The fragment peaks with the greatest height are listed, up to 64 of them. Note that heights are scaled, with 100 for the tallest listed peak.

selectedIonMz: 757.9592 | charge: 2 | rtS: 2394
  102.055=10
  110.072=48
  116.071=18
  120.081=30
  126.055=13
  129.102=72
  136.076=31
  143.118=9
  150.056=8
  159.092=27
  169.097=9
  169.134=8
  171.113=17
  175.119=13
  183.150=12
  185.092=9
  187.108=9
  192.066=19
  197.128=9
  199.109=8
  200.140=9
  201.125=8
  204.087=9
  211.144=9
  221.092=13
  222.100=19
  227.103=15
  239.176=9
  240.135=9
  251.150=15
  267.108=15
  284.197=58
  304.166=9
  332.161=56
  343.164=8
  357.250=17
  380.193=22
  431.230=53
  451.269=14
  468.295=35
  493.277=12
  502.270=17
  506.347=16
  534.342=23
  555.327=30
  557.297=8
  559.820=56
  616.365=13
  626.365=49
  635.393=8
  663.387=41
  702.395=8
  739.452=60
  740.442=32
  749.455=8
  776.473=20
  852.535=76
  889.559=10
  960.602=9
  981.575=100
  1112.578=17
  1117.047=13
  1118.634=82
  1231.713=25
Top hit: GLILHEIIASPPVR, probability 0.99
Mods: none
Monoisotopic mass: 1513.8980 Da
Precursor mass error: +3.8 ppm
Bonds covered: 10 of 13
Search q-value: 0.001
Neutral mass: 1513.904 Da
Order not shown by the fragments: G1-L2, P11-V13
Fragment ions:
m/z 175.119: y(1)
m/z 468.295: y(4)
m/z 555.327: y(5)
m/z 626.365: y(6)
m/z 739.452: y(7)
m/z 852.535: y(8)
m/z 981.575: y(9)
m/z 1118.634: y(10)
m/z 559.820: y(10)^2
m/z 1231.713: y(11)
m/z 616.365: y(11)^2
m/z 171.113: b(2)
m/z 284.197: b(3)
m/z 534.342: b(5)
m/z 663.387: b(6)
m/z 776.473: b(7)
m/z 889.559: b(8)
m/z 960.602: b(9)
m/z 451.269: y(4)-17
m/z 143.118: a(2)
m/z 506.347: a(5)
m/z 635.393: a(6)
m/z 749.455: prec-17^2
m/z 169.134: internal-PV-28
m/z 185.092: internal-SP
m/z 197.128: internal-PV
m/z 251.150: internal-LH
m/z 267.108: internal-HE
m/z 380.193: internal-LHE
m/z 493.277: internal-ILHE
m/z 102.055: E immonium
m/z 110.072: H immonium

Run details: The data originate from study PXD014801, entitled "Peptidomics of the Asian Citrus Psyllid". The sample was taken from Diaphorina citri. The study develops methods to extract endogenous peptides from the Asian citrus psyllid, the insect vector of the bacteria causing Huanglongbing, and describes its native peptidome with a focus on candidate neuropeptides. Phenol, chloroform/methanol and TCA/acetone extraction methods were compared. The peptides were not produced by a protease digestion step. The spectra were recorded on Orbitrap Fusion Lumos.